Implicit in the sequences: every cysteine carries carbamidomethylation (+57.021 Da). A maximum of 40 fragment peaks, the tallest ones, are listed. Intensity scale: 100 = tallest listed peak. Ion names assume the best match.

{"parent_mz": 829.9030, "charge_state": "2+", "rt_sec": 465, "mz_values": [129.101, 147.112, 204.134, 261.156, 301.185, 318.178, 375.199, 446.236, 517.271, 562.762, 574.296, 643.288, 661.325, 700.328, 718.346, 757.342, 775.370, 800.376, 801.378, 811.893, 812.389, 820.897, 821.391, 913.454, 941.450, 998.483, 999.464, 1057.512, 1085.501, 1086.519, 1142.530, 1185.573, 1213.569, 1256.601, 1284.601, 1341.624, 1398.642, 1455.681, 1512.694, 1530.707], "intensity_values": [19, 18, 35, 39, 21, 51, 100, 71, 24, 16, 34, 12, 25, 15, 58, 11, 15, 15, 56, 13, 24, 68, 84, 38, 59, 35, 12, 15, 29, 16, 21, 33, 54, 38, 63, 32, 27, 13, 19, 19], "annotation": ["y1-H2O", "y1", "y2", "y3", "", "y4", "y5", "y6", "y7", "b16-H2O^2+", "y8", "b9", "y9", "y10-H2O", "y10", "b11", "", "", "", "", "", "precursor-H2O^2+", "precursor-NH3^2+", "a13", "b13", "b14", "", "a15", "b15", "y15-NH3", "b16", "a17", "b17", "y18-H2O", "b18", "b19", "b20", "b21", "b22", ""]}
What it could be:
1) RGGGGGGGSGGALGSGAAGGGGK (confidence 99%)
Calculated monoisotopic mass: 1657.7881 Da | Precursor error: +2.0 ppm | Share of listed intensity explained: 87% | Bonds covered: 12 of 22

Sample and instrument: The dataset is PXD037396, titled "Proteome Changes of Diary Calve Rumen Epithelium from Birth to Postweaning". The sample analysed here came from Bos taurus. Sample details: strain: Holstein; material: rumen epithelium. Enzymatic digestion was performed using trypsin. For these measurements the instrument was Q Exactive HF and fragmentation was done by HCD.